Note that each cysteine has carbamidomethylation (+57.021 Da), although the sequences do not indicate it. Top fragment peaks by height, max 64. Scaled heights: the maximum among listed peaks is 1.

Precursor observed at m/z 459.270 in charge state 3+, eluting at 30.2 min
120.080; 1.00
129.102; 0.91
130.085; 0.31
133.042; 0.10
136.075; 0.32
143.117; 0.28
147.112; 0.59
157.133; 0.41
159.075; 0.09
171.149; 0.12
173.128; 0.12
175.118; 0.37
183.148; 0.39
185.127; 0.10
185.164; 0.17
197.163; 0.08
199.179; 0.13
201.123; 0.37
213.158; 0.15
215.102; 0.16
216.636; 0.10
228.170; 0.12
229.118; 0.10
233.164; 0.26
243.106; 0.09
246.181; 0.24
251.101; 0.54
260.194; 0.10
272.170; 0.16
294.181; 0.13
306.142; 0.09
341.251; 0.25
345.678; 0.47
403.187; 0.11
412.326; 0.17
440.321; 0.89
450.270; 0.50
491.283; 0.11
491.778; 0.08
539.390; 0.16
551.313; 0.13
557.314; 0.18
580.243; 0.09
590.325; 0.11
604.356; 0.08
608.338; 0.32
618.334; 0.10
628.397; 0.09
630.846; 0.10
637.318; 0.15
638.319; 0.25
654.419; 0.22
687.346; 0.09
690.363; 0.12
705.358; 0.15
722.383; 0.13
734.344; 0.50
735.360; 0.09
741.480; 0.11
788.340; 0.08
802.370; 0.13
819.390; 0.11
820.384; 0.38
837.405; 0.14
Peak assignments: 147.112 (y1) | 246.181 (y2) | 450.270 (y4) | 551.313 (y5) | 608.338 (y6) | 722.383 (y7) | 837.405 (y8) | 228.170 (b2) | 341.251 (b3) | 440.321 (b4) | 539.390 (b5) | 654.419 (b6) | 129.102 (y1-H2O) | 130.085 (y1-NH3) | 590.325 (y6-H2O) | 705.358 (y7-NH3) | 819.390 (y8-H2O) | 820.384 (y8-NH3) | 412.326 (a4) | 306.142 (internal TGF) | 120.080 (immonium F)
Likeliest peptide: KVIVVDNGTGFVK
Est. probability: 99%
Organism: Caenorhabditis elegans
Stretches of unproven order: K1-V2, G10-F11

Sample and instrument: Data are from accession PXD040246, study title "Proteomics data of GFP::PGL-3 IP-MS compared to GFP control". Sample origin: Caenorhabditis elegans. Sample conditions: material: embryos; treatment: heat stress (26 °C); extract: GFP-Trap immunoprecipitation. Enzyme used for proteolysis: trypsin. Run on Orbitrap Exploris 480, fragmented with HCD.